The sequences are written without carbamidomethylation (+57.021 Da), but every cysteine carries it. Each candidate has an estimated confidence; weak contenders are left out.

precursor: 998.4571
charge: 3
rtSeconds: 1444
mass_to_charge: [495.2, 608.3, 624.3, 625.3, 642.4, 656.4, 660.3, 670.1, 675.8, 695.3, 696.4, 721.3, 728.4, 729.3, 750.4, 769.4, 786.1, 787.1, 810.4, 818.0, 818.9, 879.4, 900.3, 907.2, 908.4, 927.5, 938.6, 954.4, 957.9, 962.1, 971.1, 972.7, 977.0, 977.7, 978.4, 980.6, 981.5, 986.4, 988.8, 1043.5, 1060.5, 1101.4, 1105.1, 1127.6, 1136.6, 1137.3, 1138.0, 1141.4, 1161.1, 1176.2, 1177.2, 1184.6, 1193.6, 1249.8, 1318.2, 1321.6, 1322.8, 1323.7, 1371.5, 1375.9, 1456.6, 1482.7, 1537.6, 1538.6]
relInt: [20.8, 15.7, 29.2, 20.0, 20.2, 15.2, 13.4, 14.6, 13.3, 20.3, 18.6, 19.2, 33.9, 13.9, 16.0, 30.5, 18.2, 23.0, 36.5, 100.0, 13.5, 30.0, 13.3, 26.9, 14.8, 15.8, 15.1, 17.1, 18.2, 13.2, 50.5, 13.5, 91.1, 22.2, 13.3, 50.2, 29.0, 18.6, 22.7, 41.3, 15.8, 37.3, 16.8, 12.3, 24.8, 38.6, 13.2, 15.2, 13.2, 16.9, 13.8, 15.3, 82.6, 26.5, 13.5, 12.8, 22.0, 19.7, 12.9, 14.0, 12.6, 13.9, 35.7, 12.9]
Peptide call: NGADHLLADAYSGHDGSPEM[+15.9949]QPAPQNKR selected as M+1
Assignment confidence: probable, 85%
Not ruled out: none of these (outside chance, 15%)
Chemical formula: C124H190N40O45S
Theoretical neutral mass: 2991.3529 Da
Bond coverage: 16 of 27
Source protein: NMDA receptor synaptonuclear signaling and neuronal migration factor (NSMF, Q6X4W1)
Protein positions: 42-69
Organism: Homo sapiens
Neutral mass: 2992.349 Da (M+1 peak)
What each peak is: 642.4 -> y5 | 810.4 -> y7 | 938.6 -> y8 | 656.4 -> y11^2+ | 786.1 -> y14^2+ | 1043.5 -> y19^2+ | 1101.4 -> y20^2+ | 1136.6 -> y21^2+ | 1249.8 -> y23^2+ | 1318.2 -> y24^2+ | 1375.9 -> y25^2+ | 495.2 -> b5 | 608.3 -> b6 | 721.3 -> b7 | 978.4 -> b10 | 1141.4 -> b11 | 1537.6 -> b15 | 769.4 -> b15^2+ | 954.4 -> b19^2+ | 1176.2 -> b23^2+ | 1127.6 -> y21-H2O^2+ | 728.4 -> y13^2+ or b21^3+ | 879.4 -> y24^3+ or a9 | 1538.6 -> b15 isotope

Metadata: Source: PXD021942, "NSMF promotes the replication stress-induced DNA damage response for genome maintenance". Biological source: Homo sapiens. The study asks how NSMF contributes to the replication stress response and ATR stimulation. To find NSMF-associated proteins, SFB-tagged NSMF was expressed in HEK293T cells and immunoprecipitated, and the co-purified proteins were identified by LC-MS/MS against a mock pull-down control. Experimental condition: strain: HEK293T; material: cell lysate; extract: FLAG-M2 immunoprecipitation, in-gel digest. Cleaved with trypsin. How were the spectra acquired? On Orbitrap Fusion Lumos, using CID. MS2 resolution: low (0.5 m/z tolerance).